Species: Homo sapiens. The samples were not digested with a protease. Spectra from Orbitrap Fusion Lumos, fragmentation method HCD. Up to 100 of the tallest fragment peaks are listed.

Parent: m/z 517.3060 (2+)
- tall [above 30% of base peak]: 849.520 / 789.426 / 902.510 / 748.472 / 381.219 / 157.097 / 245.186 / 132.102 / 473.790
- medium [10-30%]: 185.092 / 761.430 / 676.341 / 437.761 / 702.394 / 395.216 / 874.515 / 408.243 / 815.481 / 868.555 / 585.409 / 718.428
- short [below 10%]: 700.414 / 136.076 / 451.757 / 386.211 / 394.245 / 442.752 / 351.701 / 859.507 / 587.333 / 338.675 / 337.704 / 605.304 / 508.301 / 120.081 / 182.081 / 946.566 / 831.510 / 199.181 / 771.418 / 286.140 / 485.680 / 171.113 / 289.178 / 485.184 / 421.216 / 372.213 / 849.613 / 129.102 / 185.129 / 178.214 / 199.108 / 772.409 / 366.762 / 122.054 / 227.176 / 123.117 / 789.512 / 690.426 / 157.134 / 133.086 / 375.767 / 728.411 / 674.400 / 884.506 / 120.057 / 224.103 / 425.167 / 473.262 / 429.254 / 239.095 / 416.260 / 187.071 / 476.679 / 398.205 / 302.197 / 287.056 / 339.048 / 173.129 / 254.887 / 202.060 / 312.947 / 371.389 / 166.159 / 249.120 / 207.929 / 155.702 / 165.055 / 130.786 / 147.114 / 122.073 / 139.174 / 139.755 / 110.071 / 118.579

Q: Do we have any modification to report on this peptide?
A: No, none.

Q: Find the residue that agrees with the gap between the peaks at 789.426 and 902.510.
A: The gap amounts to 113.084; the matching residue is leucine or isoleucine (L/I) at residue mass 113.084.

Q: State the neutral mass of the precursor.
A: 1032.597 Da = 2 × (m/z − 1.00728).

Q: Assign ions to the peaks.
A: y1 at 132.102 | Imm-Y at 136.076 | a2 at 157.097 | internal AL-28 at 157.134 | internal PT-28 at 171.113 | b2 at 185.092 | internal AL at 185.129 | internal PT at 199.108 | y2-18 at 227.176 | y2 at 245.186 | b3 at 286.140 | b6^2 at 338.675 | b7-18^2 at 386.211 | b7^2 at 395.216 | y7-18^2 at 416.260 | internal TYR at 421.216 | b8-18^2 at 442.752 | b8^2 at 451.757 | y8^2 at 473.790 | parent-18^2 at 508.301 | y5 at 585.409 | b5 at 605.304 | b6 at 676.341 | internal PTYRAL at 702.394 | y6 at 748.472 | a7 at 761.430 | b7-18 at 771.418 | b7 at 789.426 | y7-18 at 831.510 | y7 at 849.520 | a8 at 874.515 | b8-18 at 884.506 | b8 at 902.510 | y8 at 946.566

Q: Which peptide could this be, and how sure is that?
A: SPTYRALLL - confident

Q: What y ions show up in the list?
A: y1, y2, y5, y6, y7 and y8.

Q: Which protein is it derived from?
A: Regulator of G-protein signaling 19 (RGS19, P49795), residues 199 to 207.